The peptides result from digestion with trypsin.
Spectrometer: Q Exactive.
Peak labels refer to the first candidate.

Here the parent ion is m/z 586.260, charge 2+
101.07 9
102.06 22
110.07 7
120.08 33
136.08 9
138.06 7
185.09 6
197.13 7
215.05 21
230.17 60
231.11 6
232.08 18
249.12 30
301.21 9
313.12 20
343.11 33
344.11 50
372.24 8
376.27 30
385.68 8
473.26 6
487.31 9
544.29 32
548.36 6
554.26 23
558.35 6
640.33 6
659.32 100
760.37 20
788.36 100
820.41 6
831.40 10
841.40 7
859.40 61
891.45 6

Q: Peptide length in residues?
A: Residues: 9.

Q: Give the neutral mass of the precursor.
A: (m/z − 1.00728) × 2 = 1170.505 Da.

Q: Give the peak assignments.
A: b6 at 788.36 | b5 at 659.32 | b7 at 859.40 | intact tag at 230.17 | immonium F at 120.08 | b4 at 544.29 | y2-CH4SO at 249.12 | precursor-CH4SO++ at 554.26 | immonium E at 102.06 | a6 at 760.37 | y2 at 313.12 | a7 at 831.40 | b1 at 301.21 | b2 at 372.24

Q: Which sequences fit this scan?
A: (tmt)-AAGDDEAM(ox)F
Estimated confidence: 0.99